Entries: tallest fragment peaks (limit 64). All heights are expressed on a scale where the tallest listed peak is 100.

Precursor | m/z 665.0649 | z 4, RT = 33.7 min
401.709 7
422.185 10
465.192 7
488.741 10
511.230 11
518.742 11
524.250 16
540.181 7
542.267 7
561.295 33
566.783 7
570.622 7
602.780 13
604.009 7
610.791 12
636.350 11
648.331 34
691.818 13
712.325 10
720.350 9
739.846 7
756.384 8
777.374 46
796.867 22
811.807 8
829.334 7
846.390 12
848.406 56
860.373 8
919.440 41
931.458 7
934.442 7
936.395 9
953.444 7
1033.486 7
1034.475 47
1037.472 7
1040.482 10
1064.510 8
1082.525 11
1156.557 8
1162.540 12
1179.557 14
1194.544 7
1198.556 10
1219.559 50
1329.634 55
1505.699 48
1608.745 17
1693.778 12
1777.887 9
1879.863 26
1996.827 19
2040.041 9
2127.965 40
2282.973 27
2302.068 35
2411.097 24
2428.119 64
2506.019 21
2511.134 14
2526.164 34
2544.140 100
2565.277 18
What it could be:
1. LDQGNLHTSVSSAQGQDAAQ(deam)SEEKR (confidence 0.99)
Modifications: deamidation on Q20
Matched intensity: 48%
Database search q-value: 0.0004
Protein match: Cornulin (CRNN, Q9UBG3)
Species: Homo sapiens
Observed mass: 2656.230 Da
What each peak is: y4+ at 561.30, y5+ at 648.33, b15-NH3++ at 739.85, y6+ at 777.37, y15++ at 796.87, y16++ at 846.39, y7+ at 848.41, y8+ at 919.44, y9+ at 1034.48, b21-NH3++ at 1040.48, y10+ at 1162.54, y11+ at 1219.56, y14+ at 1505.70, y18+ at 1879.86, y23-H2O+ at 2411.10, y24-H2O+ at 2526.16, y24+ at 2544.14

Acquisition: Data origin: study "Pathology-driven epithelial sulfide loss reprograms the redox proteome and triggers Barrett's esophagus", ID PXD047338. The sample material stems from Homo sapiens. The sample: material: esophageal biopsy. The proteins had been digested by trypsin. Spectra from timsTOF Pro 2.